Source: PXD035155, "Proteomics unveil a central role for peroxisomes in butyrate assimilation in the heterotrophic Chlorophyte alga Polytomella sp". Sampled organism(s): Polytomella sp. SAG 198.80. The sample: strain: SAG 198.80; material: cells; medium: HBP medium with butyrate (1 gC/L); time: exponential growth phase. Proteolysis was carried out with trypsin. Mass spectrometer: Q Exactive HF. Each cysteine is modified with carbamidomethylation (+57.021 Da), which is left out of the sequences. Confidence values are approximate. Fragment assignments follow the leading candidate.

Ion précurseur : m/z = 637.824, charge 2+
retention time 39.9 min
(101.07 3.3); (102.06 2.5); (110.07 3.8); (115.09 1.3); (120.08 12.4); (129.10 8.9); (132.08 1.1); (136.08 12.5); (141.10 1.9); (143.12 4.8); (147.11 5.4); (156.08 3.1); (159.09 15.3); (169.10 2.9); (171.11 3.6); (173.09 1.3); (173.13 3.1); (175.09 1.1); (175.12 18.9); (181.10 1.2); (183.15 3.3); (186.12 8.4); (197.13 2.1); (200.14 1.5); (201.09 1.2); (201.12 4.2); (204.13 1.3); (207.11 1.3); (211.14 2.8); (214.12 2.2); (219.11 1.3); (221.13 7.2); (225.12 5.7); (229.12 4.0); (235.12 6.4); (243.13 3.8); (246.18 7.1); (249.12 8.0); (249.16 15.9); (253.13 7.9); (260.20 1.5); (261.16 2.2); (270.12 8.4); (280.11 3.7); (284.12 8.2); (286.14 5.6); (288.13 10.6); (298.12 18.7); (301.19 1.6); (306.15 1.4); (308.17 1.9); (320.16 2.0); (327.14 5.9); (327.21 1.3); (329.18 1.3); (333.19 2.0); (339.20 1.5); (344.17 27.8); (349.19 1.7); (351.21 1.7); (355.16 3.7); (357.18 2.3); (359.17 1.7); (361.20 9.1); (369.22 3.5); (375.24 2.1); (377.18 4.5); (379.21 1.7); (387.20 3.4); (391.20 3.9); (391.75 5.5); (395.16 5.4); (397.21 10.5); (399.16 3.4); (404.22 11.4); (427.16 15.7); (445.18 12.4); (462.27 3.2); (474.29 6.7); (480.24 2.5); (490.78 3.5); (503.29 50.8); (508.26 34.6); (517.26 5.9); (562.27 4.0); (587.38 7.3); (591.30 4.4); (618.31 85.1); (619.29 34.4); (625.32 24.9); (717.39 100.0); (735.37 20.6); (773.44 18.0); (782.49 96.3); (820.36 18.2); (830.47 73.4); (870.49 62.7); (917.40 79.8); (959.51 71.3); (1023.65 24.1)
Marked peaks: y(1) +R = 175.12, y(3) +TG = 333.19, y(4) +A = 404.22, y(5) +V = 503.29, y(6) +D = 618.31, y(7) +V = 717.39, y(8) +I = 830.47, y(9) +E = 959.51, b(3) +EWE = 445.18, y(4)-NH3 = 387.20, b(2)-H2O = 298.12, b(3)-H2O = 427.16, a(1) = 102.06, a(2) = 288.13, int DVA = 286.14, int VATG = 329.18, imm(W) = 159.09
Rank 1: EWEIVDVATGR - 99%
PTMs: none
Formula: C56H87N15O19
Theoretical neutral mass: 1273.6303 Da
Explained intensity: 40%
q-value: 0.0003
From protein: Acyl-[acyl-carrier-protein] hydrolase (PPAR00522_LOCUS1074, A0A7S0UJQ0)
Measured neutral mass: 1273.633 Da
Order not fixed by the main ion series: E1-W2, T9-G10